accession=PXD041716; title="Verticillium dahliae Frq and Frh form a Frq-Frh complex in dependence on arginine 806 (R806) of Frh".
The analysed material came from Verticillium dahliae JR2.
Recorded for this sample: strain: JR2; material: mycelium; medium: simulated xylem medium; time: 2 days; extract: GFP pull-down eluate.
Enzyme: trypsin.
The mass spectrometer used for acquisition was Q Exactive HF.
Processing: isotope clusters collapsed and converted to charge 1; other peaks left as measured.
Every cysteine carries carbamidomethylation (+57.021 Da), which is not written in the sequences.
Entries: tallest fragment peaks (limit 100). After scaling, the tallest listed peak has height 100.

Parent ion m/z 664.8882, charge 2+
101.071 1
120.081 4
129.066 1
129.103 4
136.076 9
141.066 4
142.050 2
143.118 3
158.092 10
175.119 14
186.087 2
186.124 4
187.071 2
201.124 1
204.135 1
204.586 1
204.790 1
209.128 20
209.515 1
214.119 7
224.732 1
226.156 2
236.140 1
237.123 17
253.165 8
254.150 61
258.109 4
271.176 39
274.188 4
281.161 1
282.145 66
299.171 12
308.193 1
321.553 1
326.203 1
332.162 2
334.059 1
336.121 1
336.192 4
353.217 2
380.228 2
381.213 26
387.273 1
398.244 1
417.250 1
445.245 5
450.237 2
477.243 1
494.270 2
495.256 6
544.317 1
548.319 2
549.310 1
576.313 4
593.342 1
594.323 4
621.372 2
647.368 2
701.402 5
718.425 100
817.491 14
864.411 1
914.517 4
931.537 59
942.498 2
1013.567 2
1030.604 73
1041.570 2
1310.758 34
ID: unassigned
Observed mass: 1327.762 Da